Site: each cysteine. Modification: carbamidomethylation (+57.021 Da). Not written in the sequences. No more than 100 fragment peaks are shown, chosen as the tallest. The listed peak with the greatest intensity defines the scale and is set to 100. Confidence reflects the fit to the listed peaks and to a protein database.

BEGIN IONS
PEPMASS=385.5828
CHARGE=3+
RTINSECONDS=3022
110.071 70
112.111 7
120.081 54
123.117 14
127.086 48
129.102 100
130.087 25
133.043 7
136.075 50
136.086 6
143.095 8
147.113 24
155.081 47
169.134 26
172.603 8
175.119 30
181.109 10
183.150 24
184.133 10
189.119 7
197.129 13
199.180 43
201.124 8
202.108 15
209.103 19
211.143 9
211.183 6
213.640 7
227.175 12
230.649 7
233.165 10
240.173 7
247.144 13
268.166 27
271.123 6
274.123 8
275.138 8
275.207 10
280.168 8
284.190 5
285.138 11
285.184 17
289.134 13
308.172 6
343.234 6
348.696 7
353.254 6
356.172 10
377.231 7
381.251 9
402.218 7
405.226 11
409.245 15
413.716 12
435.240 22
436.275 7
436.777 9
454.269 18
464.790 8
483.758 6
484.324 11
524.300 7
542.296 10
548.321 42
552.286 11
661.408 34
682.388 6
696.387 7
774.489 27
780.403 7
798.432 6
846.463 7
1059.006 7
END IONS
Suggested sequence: LIGPLIICKK
P(correct): 95%
Not ruled out: -
Elemental formula: C54H99N13O12S
Calculated monoisotopic mass: 1153.7257 Da
Precursor error: +0.8 ppm
Backbone bonds with an ion: 8 of 9
Precursor neutral mass: 1153.727 Da
Termini: one end was not made by the enzyme
Interpreted peaks: 129.102 y1-H2O; 130.087 y1-NH3; 133.043 C(cam) immonium; 147.113 y1; 199.180 a2; 227.175 b2; 268.166 int IGP; 275.207 y2; 353.254 a4; 381.251 b4; 402.218 int ICK; 435.240 y3; 436.275 y7 2+; 464.790 y8 2+; 548.321 y4; 661.408 y5; 774.489 y6

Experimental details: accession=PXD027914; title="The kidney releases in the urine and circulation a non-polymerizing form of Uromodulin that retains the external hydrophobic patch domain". Organism: Homo sapiens. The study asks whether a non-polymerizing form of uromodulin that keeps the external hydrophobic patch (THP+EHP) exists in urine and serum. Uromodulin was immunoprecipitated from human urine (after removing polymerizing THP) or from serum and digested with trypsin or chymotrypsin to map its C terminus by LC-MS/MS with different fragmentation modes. Proteins were proteolysed with trypsin. These are HCD spectra.